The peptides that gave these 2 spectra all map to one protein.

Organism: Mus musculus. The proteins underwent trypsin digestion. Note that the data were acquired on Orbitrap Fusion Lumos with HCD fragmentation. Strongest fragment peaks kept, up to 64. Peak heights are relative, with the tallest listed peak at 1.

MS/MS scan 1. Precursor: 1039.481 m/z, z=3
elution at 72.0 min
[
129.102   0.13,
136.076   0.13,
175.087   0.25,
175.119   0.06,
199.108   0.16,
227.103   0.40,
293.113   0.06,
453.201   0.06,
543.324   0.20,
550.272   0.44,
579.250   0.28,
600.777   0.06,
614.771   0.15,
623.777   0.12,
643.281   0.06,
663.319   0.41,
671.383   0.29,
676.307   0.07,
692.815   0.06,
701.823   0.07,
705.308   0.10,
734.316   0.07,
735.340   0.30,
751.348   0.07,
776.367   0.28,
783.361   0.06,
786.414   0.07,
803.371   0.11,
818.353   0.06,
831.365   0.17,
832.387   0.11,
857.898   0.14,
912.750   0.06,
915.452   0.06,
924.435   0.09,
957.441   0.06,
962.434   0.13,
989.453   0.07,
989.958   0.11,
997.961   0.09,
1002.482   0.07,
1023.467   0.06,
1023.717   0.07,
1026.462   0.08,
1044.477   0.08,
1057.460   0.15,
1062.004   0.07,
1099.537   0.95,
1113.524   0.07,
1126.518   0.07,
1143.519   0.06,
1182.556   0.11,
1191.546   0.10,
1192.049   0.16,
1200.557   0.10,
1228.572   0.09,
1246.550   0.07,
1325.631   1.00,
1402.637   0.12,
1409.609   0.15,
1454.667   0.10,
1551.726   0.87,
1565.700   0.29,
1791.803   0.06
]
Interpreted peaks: 175.119 = y1 +R, 543.324 = y5, 671.383 = y6 +Q, 786.414 = y7 +D, 915.452 = y8 +E, 1002.482 = y9 +S, 1099.537 = y10 +P, 550.272 = y10²⁺, 1228.572 = y11 +E, 1325.631 = y12 +P, 663.319 = y12²⁺, 1454.667 = y13 +E, 1551.726 = y14 +P, 776.367 = y14²⁺, 857.898 = y15²⁺ +Y, 1191.546 = y21²⁺, 735.340 = b8, 832.387 = b9 +P, 1113.524 = b12 +PPS, 1200.557 = b13 +S, 1402.637 = b14 +W(ox), 701.823 = b14²⁺, 1565.700 = b15 +Y, 783.361 = b15²⁺, 1791.803 = b17 +PE, 1182.556 = b13-H2O, 692.815 = b14-H2O²⁺, 129.102 = a2, 199.108 = int(PE-CO), 227.103 = int(PE), 579.250 = int(PGSEHA), 734.316 = int(PPSSW(ox)Y), 136.076 = immonium Y, 1192.049 = y21²⁺ M+1
Proposed peptide: GVPGSEHAPPPSSW(ox)YPEPEPSEDQPSALR, probability 0.90

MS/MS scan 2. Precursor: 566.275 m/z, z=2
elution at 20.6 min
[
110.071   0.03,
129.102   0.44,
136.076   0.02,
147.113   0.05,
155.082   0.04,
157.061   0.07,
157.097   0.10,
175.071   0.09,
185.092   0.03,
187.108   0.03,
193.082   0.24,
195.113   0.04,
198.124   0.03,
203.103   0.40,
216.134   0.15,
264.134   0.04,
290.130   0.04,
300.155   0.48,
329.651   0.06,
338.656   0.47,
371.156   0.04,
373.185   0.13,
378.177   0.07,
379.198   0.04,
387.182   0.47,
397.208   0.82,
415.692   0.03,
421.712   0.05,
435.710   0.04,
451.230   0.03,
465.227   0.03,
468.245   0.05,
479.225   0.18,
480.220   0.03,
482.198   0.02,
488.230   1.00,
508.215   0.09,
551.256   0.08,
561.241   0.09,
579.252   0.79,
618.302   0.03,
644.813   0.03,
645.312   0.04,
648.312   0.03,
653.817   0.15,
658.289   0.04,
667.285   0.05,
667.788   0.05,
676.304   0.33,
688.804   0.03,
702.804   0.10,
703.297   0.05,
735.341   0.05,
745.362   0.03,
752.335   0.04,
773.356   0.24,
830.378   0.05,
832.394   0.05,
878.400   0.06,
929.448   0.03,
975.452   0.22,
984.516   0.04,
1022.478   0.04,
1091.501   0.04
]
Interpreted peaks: 203.103 = y2 +PS, 300.155 = y3 +P, 397.208 = y4 +P, 468.245 = y5 +A, 878.400 = y9, 975.452 = y10 +P, 488.230 = y10²⁺, 157.097 = b2 +GV, 735.341 = b8, 832.394 = b9 +P, 929.448 = b10 +P, 465.227 = b10²⁺, 185.092 = y2-H2O, 379.198 = y4-H2O, 479.225 = y10-H2O²⁺, 129.102 = a2, 155.082 = int(PG), 195.113 = int(PP), 371.156 = int(PGSE), 508.215 = int(PGSEH), 579.252 = int(PGSEHA), 110.071 = immonium H
Proposed peptide: GVPGSEHAPPPS, probability 0.99

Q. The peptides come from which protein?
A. BLOC-1-related complex subunit 6 (Borcs6, Q9D6W8).

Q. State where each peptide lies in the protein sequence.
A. GVPGSEHAPPPS (96-107), GVPGSEHAPPPSSWYPEPEPSEDQPSALR (96-124).

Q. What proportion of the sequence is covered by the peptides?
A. 29 of 360 residues, which is 8%.